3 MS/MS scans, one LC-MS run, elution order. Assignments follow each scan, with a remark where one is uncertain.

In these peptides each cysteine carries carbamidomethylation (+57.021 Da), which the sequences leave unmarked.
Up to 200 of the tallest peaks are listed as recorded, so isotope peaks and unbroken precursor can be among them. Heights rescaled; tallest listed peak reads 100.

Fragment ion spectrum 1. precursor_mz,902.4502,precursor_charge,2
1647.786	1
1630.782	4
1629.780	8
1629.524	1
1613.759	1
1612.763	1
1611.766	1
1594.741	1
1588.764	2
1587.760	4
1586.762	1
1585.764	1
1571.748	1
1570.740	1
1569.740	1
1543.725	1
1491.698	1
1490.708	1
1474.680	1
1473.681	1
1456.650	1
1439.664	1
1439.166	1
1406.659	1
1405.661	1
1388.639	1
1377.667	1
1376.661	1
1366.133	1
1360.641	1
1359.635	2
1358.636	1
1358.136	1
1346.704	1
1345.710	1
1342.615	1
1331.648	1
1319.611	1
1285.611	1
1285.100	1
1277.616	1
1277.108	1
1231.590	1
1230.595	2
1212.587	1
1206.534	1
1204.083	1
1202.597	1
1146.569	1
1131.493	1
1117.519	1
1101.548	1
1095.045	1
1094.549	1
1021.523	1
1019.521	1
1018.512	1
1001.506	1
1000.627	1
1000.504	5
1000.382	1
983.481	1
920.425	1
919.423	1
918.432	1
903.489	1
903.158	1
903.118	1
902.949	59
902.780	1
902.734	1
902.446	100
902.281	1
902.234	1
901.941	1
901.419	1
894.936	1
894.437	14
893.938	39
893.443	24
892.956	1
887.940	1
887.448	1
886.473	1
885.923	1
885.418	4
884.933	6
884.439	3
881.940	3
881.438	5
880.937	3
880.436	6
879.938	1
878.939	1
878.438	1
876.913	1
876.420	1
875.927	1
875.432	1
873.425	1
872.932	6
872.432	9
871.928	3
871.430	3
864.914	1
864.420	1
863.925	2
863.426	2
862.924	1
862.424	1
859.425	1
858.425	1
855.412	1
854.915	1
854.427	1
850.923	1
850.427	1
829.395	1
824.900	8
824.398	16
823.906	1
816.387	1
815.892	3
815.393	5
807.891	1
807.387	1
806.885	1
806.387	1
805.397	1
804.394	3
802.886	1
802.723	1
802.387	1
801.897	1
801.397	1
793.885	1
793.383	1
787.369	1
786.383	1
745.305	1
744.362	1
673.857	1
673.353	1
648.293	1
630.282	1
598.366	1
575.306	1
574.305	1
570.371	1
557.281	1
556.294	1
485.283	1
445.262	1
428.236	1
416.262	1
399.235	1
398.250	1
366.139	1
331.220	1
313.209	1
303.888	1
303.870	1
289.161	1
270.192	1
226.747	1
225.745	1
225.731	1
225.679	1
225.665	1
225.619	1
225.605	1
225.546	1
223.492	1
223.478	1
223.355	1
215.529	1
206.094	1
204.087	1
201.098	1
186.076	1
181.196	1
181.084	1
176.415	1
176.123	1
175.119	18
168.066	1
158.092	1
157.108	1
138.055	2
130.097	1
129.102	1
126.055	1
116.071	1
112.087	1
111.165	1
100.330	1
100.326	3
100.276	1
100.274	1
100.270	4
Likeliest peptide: RLQSIGTEN(deam)TEENRR (0.75); alternatively RLQ(deam)SIGTENTEENRR (0.20)
Fragment ions (best match): 175.12 is y_1 | 331.22 is y_2 | 445.26 is y_3 | 574.31 is y_4 | 804.39 is y_6 | 919.42 is y_7 | 1206.53 is y_10 | 1319.61 is y_11 | 1647.79 is y_14 | 824.40 is y_14^2+ | 270.19 is b_2 | 398.25 is b_3 | 485.28 is b_4 | 598.37 is b_5 | 1000.50 is b_9 | 1101.55 is b_10 | 1230.60 is b_11 | 1359.64 is b_12 | 1473.68 is b_13 | 1629.78 is b_14 | 815.39 is b_14^2+ | 157.11 is y_1-H2O | 158.09 is y_1-NH3 | 313.21 is y_2-H2O | 428.24 is y_3-NH3 | 556.29 is y_4-H2O | 557.28 is y_4-NH3 | 786.38 is y_6-H2O | 787.37 is y_6-NH3 | 1131.49 is y_9-H2O | 1388.64 is y_12-H2O | 983.48 is b_9-NH3 | 1212.59 is b_11-H2O | 1342.62 is b_12-NH3 | 1456.65 is b_13-NH3 | 1611.77 is b_14-H2O | 1612.76 is b_14-NH3 | 806.39 is b_14-H2O^2+ | 570.37 is a_5 | 1202.60 is a_11 | 1331.65 is a_12 | 893.44 is precursor-H2O^2+ | 893.94 is precursor-NH3^2+ | 902.45 is precursor^2+ | 112.09 is imm. R-NH3 | 176.12 is y_1 M+1 | 575.31 is y_4 M+1 | 805.40 is y_6 M+1 | 806.89 is b_14-H2O^2+ M+1 | 807.39 is b_14-H2O^2+ M+2 | 807.89 is b_14-H2O^2+ M+3 | 815.89 is b_14^2+ M+1 | 816.39 is b_14^2+ M+2 | 824.90 is y_14^2+ M+1 | 894.44 is precursor-NH3^2+ M+1 | 894.94 is precursor-NH3^2+ M+2 | 902.95 is precursor^2+ M+1 | 920.43 is y_7 M+1 | 1001.51 is b_9 M+1 | 1231.59 is b_11 M+1 | 1360.64 is b_12 M+1 | 1474.68 is b_13 M+1 | 1613.76 is b_14-NH3 M+1 | 1630.78 is b_14 M+1

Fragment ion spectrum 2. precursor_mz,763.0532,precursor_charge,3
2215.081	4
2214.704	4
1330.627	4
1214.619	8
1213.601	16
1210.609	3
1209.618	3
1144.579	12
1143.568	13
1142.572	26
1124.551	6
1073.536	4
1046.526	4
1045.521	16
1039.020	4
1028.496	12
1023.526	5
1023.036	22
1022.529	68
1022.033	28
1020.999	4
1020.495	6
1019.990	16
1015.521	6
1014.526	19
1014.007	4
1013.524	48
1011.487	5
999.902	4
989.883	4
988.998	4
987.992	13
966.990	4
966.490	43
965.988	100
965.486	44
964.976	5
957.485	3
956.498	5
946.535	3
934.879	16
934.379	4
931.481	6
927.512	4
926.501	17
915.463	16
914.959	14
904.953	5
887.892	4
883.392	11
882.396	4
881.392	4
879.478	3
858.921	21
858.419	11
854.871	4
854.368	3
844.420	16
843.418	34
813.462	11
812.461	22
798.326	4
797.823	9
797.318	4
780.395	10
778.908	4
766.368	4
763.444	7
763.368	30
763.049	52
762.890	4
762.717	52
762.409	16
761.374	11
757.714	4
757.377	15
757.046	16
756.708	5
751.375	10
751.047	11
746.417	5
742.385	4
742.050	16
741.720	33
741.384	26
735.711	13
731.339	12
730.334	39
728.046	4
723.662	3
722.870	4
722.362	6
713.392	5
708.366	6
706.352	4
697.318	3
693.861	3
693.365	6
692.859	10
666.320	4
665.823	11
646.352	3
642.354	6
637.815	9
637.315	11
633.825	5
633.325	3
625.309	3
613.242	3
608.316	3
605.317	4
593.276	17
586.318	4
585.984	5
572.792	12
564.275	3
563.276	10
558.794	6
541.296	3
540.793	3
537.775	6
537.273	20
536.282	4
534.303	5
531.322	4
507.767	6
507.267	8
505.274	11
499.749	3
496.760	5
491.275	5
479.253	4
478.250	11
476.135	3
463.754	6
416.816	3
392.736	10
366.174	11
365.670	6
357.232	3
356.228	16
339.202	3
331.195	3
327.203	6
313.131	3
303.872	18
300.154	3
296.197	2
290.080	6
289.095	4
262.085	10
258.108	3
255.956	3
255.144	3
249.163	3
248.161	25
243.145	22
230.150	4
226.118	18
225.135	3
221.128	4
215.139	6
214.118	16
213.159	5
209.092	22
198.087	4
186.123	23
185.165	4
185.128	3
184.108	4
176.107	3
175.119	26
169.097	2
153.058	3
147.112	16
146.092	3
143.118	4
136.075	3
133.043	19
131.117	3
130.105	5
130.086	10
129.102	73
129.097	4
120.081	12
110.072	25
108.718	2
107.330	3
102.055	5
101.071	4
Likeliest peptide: KERVEAVNM(ox)AEGIIHDTETK selected as M+1 (0.99)
Fragment ions: 147.11 is y_1 | 248.16 is y_2 | 478.25 is y_4 | 593.28 is y_5 | 730.33 is y_6 | 365.67 is y_6^2+ | 843.42 is y_7 | 956.50 is y_8 | 1013.52 is y_9 | 507.27 is y_9^2+ | 1142.57 is y_10 | 1213.60 is y_11 | 642.35 is b_5 | 713.39 is b_6 | 812.46 is b_7 | 926.50 is b_8 | 463.75 is b_8^2+ | 1073.54 is b_9 | 537.27 is b_9^2+ | 572.79 is b_10^2+ | 637.32 is b_11^2+ | 1330.63 is b_12 | 665.82 is b_12^2+ | 722.36 is b_13^2+ | 778.91 is b_14^2+ | 904.95 is b_16^2+ | 1019.99 is b_18^2+ | 129.10 is y_1-H2O | 130.09 is y_1-NH3 | 1124.55 is y_10-H2O | 563.28 is y_10-NH3^2+ | 1209.62 is b_11-CH4SO | 1011.49 is b_18-NH3^2+ | 230.15 is a_2 | 741.38 is precursor-CH4SO^3+ | 756.71 is precursor-H2O^3+ | 757.05 is precursor-NH3^3+ | 762.72 is precursor^3+ | 1143.57 is precursor^2+ | 258.11 is int AEG | 300.15 is int VEA | 366.17 is int IHD | 102.06 is imm. E | 110.07 is imm. H | 130.11 is y_1-H2O M+1 | 249.16 is y_2 M+1 | 479.25 is y_4 M+1 | 507.77 is y_9^2+ M+1 | 537.78 is b_9^2+ M+1 | 637.82 is b_11^2+ M+1 | 666.32 is b_12^2+ M+1 | 722.87 is b_13^2+ M+1 | 731.34 is y_6 M+1 | 741.72 is precursor-CH4SO^3+ M+1 | 742.05 is precursor-CH4SO^3+ M+2 | 742.39 is precursor-CH4SO^3+ M+3 | 757.38 is precursor-NH3^3+ M+1 | 757.71 is precursor-NH3^3+ M+2 | 763.05 is precursor^3+ M+1 | 813.46 is b_7 M+1 | 844.42 is y_7 M+1 | 927.51 is b_8 M+1 | 1014.53 is y_9 M+1 | 1015.52 is y_9 M+2 | 1020.50 is b_18^2+ M+1 | 1021.00 is b_18^2+ M+2

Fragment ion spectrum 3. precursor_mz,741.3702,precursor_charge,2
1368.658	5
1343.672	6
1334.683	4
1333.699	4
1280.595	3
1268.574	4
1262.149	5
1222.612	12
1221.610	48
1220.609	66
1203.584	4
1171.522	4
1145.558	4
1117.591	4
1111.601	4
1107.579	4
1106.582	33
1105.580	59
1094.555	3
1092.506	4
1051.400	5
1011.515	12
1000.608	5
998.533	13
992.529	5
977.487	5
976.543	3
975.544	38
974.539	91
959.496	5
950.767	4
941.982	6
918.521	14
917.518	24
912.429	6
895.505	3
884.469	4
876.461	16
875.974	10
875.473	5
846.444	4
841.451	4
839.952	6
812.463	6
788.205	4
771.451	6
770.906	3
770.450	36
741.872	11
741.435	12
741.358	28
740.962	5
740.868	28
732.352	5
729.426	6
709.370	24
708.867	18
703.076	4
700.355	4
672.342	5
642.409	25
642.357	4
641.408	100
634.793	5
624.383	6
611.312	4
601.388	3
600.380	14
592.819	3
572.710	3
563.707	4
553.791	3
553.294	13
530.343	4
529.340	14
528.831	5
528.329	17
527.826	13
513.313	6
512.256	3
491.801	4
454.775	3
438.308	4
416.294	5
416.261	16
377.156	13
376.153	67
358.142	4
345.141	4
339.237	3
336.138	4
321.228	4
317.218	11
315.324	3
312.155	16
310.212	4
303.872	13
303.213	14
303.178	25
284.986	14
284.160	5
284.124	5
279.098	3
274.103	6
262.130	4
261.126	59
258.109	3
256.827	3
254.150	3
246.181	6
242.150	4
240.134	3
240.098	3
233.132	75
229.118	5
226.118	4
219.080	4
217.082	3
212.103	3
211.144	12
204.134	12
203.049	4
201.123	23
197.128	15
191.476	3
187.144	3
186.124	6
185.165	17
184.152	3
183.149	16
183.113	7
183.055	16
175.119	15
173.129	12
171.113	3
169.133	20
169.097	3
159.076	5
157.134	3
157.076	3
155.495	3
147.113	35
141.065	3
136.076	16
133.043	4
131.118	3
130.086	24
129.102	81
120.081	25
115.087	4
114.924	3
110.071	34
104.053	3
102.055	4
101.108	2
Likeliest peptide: M(ox)LDMGFEPQIRK selected as M+1 (0.99)
Fragment ions: 147.11 is y_1 | 303.21 is y_2 | 416.29 is y_3 | 641.41 is y_5 | 770.45 is y_6 | 917.52 is y_7 | 974.54 is y_8 | 1105.58 is y_9 | 553.29 is y_9^2+ | 1220.61 is y_10 | 1333.70 is y_11 | 261.13 is b_2 | 376.15 is b_3 | 129.10 is y_1-H2O | 130.09 is y_1-NH3 | 624.38 is y_5-NH3 | 1203.58 is y_10-NH3 | 197.13 is b_2-CH4SO | 312.16 is b_3-CH4SO | 358.14 is b_3-H2O | 233.13 is a_2 | 708.87 is precursor-CH4SO^2+ | 732.35 is precursor-NH3^2+ | 740.87 is precursor^2+ | 201.12 is int LD-CO | 226.12 is int PQ | 229.12 is int LD | 242.15 is int QI | 336.14 is int MGF | 101.11 is imm. K | 102.06 is imm. E | 104.05 is imm. M | 120.08 is imm. F | 262.13 is b_2 M+1 | 377.16 is b_3 M+1 | 553.79 is y_9^2+ M+1 | 642.41 is y_5 M+1 | 709.37 is precursor-CH4SO^2+ M+1 | 771.45 is y_6 M+1 | 918.52 is y_7 M+1 | 975.54 is y_8 M+1 | 976.54 is y_8 M+2 | 1106.58 is y_9 M+1 | 1107.58 is y_9 M+2 | 1221.61 is y_10 M+1 | 1222.61 is y_10 M+2

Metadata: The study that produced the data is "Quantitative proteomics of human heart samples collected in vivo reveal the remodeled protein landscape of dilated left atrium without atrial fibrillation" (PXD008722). This one is from Homo sapiens. The sample: material: right atrium biopsy; clinical group: mitral valve regurgitation; fraction: 1. Protease for the digest: trypsin. Spectra were recorded on Q Exactive using HCD fragmentation.